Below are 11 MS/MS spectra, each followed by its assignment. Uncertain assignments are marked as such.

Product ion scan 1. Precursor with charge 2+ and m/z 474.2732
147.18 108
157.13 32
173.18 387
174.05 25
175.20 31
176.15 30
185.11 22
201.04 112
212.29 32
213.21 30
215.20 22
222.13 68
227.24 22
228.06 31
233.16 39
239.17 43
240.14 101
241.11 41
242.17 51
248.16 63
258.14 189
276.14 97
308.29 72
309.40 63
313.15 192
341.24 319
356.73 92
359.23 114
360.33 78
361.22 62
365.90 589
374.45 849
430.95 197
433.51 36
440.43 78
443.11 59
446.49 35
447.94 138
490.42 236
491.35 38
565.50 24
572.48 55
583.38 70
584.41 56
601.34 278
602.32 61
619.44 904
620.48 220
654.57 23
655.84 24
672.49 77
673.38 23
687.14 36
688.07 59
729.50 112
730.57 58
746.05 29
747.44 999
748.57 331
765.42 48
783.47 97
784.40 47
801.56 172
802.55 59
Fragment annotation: 147.18 y1+ | 276.14 y2+ | 490.42 y4+ | 619.44 y5+ | 747.44 y6+ | 374.45 y6++ | 430.95 y7++ | 201.04 b2+ | 672.49 b6+ | 801.56 b7+ | 258.14 y2-H2O+ | 601.34 y5-H2O+ | 729.50 y6-H2O+ | 440.43 b4-H2O+ | 654.57 b6-H2O+ | 783.47 b7-H2O+ | 173.18 a2+ | 491.35 y4+ isotope | 620.48 y5+ isotope | 673.38 b6+ isotope | 748.57 y6+ isotope | 802.55 b7+ isotope
Ranking:
- SLKETLEK	fairly high
Molecular formula: C41H74N10O15; Calculated mass: 946.5335 Da; Precursor neutral mass: 946.532 Da

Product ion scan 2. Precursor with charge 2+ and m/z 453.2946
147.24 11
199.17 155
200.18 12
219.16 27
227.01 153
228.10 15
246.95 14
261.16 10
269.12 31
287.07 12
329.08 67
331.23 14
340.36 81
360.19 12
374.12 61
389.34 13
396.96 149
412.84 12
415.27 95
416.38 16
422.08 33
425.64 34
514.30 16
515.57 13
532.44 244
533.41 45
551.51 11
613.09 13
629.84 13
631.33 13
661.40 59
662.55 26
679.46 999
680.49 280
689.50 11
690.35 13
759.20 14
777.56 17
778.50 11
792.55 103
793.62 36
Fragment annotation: 532.44 y5+ | 679.46 y6+ | 340.36 y6++ | 792.55 y7+ | 396.96 y7++ | 227.01 b2+ | 374.12 b3+ | 415.27 y4-H2O+ | 661.40 y6-H2O+ | 199.17 a2+ | 533.41 y5+ isotope | 680.49 y6+ isotope | 793.62 y7+ isotope
Ranking:
- ILFVGTKK	fairly high
Molecular formula: C44H76N10O10; Calculated mass: 904.5746 Da; Precursor neutral mass: 904.575 Da

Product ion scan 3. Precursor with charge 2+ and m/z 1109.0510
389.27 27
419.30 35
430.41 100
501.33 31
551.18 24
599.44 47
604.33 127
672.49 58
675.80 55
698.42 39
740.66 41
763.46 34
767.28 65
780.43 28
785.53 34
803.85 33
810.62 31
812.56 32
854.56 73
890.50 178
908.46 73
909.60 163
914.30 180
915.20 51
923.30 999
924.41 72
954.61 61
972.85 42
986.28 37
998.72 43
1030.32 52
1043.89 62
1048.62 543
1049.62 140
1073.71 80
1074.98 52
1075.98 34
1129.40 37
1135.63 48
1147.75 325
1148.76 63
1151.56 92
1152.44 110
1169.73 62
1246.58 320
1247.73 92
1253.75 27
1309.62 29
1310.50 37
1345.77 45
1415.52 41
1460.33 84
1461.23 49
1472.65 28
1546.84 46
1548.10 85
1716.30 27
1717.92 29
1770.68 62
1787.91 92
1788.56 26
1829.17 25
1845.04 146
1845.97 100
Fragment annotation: none made
Ranking: not identified
Precursor neutral mass: 2216.087 Da

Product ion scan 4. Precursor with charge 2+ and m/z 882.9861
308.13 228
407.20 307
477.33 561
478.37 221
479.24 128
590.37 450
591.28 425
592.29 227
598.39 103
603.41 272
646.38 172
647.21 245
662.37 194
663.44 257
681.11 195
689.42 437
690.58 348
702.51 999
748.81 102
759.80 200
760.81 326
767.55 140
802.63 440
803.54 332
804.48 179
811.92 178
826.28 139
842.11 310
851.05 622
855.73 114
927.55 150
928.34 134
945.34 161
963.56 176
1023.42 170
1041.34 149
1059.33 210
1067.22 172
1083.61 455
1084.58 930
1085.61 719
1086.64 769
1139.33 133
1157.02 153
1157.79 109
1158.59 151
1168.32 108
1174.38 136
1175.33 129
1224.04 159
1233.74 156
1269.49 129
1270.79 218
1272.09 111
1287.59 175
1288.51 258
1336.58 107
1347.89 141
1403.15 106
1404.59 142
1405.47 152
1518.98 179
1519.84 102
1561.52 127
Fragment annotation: none made
Ranking: unidentified
Precursor neutral mass: 1763.958 Da

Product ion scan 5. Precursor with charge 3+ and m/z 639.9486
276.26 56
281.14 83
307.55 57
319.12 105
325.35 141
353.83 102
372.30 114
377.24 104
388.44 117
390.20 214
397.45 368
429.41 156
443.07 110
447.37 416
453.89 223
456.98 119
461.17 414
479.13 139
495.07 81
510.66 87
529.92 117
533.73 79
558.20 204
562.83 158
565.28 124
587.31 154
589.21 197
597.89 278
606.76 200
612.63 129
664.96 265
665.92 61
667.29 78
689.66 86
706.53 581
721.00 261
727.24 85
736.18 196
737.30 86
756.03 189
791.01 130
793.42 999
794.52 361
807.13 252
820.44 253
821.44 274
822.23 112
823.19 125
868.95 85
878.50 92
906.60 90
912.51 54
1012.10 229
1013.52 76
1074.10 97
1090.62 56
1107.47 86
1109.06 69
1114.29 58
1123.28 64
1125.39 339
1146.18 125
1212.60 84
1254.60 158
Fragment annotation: none made
Ranking: no confident match
Precursor neutral mass: 1916.824 Da

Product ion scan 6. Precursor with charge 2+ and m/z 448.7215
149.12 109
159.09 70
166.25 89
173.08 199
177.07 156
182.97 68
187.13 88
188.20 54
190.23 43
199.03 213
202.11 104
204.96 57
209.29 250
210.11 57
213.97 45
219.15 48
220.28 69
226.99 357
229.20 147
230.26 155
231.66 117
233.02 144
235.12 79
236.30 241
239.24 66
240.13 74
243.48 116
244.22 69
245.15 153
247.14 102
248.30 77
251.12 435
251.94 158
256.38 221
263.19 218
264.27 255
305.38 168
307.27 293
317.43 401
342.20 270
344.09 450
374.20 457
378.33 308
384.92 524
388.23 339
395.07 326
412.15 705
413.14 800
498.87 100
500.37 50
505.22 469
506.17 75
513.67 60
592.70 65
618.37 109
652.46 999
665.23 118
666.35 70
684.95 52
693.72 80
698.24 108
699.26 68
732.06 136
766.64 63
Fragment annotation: none made
Ranking: unidentified
Precursor neutral mass: 895.428 Da

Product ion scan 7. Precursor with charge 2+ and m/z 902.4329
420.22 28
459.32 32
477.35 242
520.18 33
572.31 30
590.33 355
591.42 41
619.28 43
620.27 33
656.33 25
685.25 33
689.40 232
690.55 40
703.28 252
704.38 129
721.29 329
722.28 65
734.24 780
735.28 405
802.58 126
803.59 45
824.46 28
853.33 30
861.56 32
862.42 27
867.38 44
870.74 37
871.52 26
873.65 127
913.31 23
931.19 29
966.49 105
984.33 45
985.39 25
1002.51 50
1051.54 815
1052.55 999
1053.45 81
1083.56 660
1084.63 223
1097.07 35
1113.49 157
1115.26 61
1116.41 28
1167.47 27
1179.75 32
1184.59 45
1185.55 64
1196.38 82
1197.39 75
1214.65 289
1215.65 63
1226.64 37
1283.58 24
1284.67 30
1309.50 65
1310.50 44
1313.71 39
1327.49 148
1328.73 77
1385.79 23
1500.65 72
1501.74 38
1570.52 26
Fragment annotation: none made
Ranking: unidentified
Precursor neutral mass: 1802.851 Da

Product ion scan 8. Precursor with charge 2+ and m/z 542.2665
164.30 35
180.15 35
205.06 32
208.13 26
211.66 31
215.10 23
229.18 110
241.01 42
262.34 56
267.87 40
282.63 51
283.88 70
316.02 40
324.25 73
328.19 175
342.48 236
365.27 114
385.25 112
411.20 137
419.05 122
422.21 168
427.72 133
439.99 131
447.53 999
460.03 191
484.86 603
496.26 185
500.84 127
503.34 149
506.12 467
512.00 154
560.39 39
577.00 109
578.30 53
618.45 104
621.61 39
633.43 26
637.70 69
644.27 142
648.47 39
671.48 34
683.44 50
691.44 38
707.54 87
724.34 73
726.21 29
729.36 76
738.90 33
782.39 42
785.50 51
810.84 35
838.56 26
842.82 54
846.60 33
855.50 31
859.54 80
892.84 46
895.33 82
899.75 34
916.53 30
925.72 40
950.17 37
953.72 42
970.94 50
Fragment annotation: none made
Ranking: unassigned
Precursor neutral mass: 1082.518 Da

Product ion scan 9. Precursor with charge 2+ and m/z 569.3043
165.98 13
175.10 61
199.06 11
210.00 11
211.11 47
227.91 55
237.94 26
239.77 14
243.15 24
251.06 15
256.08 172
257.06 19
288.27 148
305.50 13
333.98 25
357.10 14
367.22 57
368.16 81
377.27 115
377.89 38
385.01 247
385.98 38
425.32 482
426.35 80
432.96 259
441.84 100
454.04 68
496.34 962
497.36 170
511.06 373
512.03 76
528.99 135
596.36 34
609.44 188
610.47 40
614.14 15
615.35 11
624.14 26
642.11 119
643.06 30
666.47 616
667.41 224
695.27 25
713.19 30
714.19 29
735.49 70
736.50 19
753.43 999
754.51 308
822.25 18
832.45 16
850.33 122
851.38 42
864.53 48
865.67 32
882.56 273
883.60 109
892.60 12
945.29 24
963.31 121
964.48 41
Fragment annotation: none made
Ranking: not identified
Precursor neutral mass: 1136.594 Da

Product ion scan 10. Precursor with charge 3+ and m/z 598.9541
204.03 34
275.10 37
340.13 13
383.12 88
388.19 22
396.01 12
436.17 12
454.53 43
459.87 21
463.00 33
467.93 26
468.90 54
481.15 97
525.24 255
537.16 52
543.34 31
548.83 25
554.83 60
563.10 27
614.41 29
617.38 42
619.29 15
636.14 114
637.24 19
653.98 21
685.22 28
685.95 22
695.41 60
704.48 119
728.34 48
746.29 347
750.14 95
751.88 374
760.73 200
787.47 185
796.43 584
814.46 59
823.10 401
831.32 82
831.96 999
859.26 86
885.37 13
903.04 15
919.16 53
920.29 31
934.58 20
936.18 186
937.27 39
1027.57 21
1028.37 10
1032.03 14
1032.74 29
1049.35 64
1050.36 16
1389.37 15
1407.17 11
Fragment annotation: none made
Ranking: unidentified
Precursor neutral mass: 1793.840 Da

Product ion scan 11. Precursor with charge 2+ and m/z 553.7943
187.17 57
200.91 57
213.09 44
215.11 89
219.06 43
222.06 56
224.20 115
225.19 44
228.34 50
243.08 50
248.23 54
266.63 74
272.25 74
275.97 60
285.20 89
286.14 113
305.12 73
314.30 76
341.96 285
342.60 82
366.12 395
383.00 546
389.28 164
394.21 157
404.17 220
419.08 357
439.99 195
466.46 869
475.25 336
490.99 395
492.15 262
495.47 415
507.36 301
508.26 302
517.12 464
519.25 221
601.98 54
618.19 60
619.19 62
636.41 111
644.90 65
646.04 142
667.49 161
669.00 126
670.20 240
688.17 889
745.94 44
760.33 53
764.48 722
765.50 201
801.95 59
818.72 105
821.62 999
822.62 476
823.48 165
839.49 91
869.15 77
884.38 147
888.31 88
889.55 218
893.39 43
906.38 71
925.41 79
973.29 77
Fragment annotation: none made
Ranking: unknown
Precursor neutral mass: 1105.574 Da

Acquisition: Biological source: Bacillus subtilis subsp. subtilis str. 168. The study looks for new ribosome rescue factors in Bacillus subtilis and identifies YlmH as a ribosome-associated quality control factor. Proteomics of anti-FLAG pull-downs (YlmH-FLAG, other tagged proteins and an untagged control) confirmed that YlmH co-purifies with 50S ribosomal subunit proteins. Enzyme: trypsin. The instrument was Q Exactive Plus. MS2 resolution: low (0.5 m/z tolerance).